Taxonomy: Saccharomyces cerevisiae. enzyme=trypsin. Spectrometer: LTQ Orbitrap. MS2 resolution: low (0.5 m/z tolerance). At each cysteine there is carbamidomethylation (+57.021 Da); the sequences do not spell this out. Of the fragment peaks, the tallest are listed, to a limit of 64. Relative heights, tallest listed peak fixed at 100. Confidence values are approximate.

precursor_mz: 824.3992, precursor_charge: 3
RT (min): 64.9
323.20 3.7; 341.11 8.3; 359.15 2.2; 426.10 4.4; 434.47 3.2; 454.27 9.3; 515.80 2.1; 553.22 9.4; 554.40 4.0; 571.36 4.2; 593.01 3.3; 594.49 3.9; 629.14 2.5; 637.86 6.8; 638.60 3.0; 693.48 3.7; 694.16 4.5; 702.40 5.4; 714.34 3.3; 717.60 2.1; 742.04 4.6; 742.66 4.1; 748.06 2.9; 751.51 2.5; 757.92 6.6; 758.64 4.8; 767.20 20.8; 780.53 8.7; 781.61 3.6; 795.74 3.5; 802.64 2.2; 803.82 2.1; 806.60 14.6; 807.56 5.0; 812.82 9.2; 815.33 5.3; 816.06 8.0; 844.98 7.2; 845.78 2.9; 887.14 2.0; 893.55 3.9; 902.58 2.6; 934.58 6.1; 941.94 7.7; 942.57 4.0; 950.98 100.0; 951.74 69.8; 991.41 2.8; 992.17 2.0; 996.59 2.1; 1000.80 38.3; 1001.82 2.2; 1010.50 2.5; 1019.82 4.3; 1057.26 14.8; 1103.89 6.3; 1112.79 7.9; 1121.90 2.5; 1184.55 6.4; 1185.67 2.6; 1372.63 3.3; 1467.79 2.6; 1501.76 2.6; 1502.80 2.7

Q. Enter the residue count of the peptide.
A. Number of residues: 22.

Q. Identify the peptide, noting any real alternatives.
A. ETQIVPDVNKYPGHIACDGETK (99%)

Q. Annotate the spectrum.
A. 780.53 -> y(7), 1184.55 -> y(11), 593.01 -> y(11)^2+, 844.98 -> y(15)^2+, 902.58 -> y(16)^2+, 950.98 -> y(17)^2+, 1000.80 -> y(18)^2+, 1057.26 -> y(19)^2+, 571.36 -> b(5), 996.59 -> b(9), 341.11 -> b(3)-18, 454.27 -> b(4)-18, 553.22 -> b(5)-18, 554.40 -> b(5)-18 isotope, 781.61 -> y(7) isotope, 1185.67 -> y(11) isotope

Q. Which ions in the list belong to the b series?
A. b5 and b9.

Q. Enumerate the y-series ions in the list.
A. y7, y11, y15, y16, y17, y18 and y19.

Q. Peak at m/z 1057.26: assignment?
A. Assignment for m/z 1057.26: y(19)^2+, i.e. the last 19 residues (IVPDVNKYPGHIACDGETK), charge 2+.